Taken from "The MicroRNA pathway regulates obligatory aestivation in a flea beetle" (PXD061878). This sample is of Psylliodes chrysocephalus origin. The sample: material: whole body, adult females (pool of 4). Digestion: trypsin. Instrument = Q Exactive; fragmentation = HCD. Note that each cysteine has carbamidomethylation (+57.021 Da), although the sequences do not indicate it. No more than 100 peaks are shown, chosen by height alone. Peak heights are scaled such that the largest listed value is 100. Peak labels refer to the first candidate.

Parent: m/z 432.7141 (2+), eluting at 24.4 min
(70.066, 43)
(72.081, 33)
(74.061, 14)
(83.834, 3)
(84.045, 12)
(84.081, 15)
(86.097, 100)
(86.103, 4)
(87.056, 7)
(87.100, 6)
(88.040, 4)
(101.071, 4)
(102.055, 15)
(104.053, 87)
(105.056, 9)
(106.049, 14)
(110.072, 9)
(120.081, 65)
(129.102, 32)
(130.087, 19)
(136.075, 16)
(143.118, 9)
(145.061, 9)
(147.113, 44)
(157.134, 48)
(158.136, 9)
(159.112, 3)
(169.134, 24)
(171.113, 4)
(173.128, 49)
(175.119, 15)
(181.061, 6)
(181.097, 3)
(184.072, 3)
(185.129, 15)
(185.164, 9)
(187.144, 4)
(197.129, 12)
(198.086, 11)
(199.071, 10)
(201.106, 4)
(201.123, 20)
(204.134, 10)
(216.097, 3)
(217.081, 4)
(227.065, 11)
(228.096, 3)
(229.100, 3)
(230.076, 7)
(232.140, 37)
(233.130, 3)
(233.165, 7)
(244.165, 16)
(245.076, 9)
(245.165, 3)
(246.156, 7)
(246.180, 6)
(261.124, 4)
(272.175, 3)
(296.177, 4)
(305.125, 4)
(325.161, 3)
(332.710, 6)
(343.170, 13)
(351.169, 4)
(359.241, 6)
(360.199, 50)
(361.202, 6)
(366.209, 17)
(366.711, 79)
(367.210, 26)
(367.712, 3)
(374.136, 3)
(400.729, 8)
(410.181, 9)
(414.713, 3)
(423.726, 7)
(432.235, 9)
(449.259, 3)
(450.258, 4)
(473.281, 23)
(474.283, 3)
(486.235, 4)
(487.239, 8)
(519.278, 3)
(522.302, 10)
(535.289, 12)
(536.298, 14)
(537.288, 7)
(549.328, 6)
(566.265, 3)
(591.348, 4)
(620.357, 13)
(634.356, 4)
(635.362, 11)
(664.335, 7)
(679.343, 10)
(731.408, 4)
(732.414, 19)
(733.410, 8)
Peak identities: 84.045 -> immonium E-H2O | 86.097 -> immonium L/I | 87.100 -> immonium L/I iso1 | 88.040 -> immonium D | 101.071 -> immonium Q | 102.055 -> a1 | 120.081 -> immonium F | 175.119 -> y1 | 217.081 -> a2 | 227.065 -> b2-H2O | 232.140 -> y2 | 245.076 -> b2 | 343.170 -> y3-NH3 | 360.199 -> y3 | 361.202 -> y3 iso1 | 374.136 -> b3-H2O | 473.281 -> y4 | 474.283 -> y4 iso1 | 620.357 -> y5
Proposed peptide: EDFLQGR
Assignment confidence: very high
Mods: none | Formula: C37H57N11O13 | Calculated mass: 863.4137 Da | Error: -0.1 ppm | Cleavages seen: 5 of 6